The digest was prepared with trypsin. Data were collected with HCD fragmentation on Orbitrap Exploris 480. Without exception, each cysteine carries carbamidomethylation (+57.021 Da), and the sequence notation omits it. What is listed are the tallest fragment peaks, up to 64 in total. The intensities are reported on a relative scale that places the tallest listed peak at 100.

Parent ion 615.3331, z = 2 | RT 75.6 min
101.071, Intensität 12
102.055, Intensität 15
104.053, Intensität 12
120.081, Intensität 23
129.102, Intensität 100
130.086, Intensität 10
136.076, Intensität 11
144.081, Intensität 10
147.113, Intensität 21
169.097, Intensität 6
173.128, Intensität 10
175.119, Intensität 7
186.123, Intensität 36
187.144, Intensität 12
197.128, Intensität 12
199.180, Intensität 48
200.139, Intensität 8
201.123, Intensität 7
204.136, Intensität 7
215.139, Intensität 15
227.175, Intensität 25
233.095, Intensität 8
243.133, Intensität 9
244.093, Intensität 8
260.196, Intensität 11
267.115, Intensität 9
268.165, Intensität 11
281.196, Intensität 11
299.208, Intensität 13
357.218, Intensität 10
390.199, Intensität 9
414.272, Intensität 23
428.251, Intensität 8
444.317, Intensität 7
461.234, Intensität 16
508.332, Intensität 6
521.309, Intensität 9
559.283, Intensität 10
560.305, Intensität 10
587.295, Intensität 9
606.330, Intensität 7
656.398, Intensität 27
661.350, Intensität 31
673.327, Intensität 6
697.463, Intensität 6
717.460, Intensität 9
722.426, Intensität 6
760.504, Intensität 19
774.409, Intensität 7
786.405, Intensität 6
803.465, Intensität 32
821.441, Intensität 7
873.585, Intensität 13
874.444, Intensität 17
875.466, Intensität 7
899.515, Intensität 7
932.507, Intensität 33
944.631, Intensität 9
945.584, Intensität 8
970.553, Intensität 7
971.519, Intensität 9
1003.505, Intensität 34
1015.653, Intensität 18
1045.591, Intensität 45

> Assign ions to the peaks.
- y1 +K, 147.113
- y2 +G, 204.136
- y4 +AD, 390.199
- y5 +A, 461.234
- y6 +V, 560.305
- y7 +T, 661.350
- y10 +ENV, 1003.505
- b2 +LL, 227.175
- y1-H2O, 129.102
- y1-NH3, 130.086
- y2-H2O, 186.123
- a2, 199.180
- precursor-H2O^2, 606.330
- int. ADG, 244.093
- imm. E, 102.055

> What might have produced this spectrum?
LLENVTVAADGK (prob. 90%)